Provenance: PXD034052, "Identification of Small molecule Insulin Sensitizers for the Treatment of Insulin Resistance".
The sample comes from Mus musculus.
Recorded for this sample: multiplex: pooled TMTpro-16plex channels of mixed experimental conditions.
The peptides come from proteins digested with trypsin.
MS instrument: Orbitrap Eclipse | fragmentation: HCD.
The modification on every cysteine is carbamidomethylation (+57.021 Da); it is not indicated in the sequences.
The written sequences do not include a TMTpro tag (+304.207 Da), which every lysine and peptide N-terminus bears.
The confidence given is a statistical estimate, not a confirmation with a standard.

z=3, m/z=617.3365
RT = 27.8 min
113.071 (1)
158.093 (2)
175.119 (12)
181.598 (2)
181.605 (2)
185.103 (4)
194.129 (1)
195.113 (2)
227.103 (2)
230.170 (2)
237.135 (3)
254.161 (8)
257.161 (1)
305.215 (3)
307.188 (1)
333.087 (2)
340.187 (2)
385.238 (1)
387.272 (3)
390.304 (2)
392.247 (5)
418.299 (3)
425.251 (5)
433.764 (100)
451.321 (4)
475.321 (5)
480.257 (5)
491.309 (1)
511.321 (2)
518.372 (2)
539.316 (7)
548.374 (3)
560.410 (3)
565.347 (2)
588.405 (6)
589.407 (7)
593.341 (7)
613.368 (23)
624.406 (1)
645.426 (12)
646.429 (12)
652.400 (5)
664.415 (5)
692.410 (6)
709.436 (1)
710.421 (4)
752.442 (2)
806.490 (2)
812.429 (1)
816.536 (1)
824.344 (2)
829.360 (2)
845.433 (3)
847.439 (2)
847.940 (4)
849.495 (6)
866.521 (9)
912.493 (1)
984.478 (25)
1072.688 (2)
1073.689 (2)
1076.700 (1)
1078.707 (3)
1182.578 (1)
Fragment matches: 158.093 [y1-NH3] | 175.119 [y1] | 227.103 [internal PE] | 254.161 [internal PR] | 257.161 [y2-NH3] | 305.215 [cleaved tag] | 307.188 [y5++] | 333.087 [internal CGD] | 340.187 [internal PEL] | 385.238 [y6++] | 387.272 [y3] | 392.247 [b1] | 425.251 [y7-NH3++] | 433.764 [y7++] | 480.257 [internal PRPE] | 511.321 [a2] | 539.316 [b2] | 593.341 [internal PRPEL] | 613.368 [y5] | 624.406 [a3] | 652.400 [b3] | 692.410 [internal PRPELV] | 752.442 [y6-NH3] | 812.429 [b4] | 849.495 [y7-NH3] | 866.521 [y7] | 984.478 [b6]
Likeliest peptide: SFLCGDPRPELVR (very high)
PTMs: only the fixed ones
Mass error: +1.9 ppm
Intensity explained: 68%
Bonds covered: 9 of 12
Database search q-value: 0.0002
Protein: Solute carrier family 15 member 4 (Slc15a4, Q91W98)
Position in protein: 123-135
Neutral mass: 1848.988 Da
Order not fixed by the main ion series: G5-D6, P9-E10, L11-V12